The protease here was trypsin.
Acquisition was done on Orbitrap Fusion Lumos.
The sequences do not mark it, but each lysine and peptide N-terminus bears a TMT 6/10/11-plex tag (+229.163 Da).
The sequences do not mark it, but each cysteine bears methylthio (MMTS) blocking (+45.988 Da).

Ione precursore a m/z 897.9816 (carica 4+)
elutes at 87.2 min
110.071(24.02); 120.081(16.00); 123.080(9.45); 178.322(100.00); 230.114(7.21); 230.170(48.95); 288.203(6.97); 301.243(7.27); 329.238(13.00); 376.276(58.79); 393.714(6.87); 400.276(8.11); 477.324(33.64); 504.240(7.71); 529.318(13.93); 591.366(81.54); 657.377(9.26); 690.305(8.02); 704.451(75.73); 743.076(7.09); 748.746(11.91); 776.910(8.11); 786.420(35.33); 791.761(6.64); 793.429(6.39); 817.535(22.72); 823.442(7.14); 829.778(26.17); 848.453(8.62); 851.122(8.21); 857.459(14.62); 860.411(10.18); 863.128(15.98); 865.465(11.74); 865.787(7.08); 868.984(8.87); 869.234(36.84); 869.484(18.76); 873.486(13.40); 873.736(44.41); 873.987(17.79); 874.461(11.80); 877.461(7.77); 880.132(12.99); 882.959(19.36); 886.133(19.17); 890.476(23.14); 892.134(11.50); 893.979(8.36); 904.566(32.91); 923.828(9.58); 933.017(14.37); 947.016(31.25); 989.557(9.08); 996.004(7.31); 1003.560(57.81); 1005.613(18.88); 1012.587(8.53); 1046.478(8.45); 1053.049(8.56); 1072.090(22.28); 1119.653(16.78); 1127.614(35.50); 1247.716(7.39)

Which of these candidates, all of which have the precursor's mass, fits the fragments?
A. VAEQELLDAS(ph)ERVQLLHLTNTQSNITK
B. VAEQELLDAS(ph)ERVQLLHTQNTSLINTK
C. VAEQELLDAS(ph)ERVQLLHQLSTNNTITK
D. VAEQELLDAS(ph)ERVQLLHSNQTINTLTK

B, peptide VAEQELLDAS(ph)ERVQLLHTQNTSLINTK. b and y ions with a match: 11 for A, 17 for B, 10 for C and 10 for D.

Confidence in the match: very strong
Annotation:
376.276	y1 +K
477.324	y2 +T
591.366	y3 +N
704.451	y4 +I
817.535	y5 +L
904.566	y6 +S
1005.613	y7 +T
1119.653	y8 +N
1247.716	y9 +Q
329.238	b1 +V
400.276	b2 +A
529.318	b3 +E
657.377	b4 +Q
786.420	b5 +E
1012.587	b7 +LL
1127.614	b8 +D
996.004	b15^2+
776.910	b12-H3PO4^2+
890.476	b14-H3PO4^2+
947.016	b15-H3PO4^2+
1003.560	b16-H3PO4^2+
1072.090	b17-H3PO4^2+
301.243	a1
873.486	prec-H3PO4^4+
230.114	internal-TQ
110.071	Imm-H
230.170	tag ion
873.736	prec-H3PO4^4+ isotope
873.987	prec-H3PO4^4+ 2nd isotope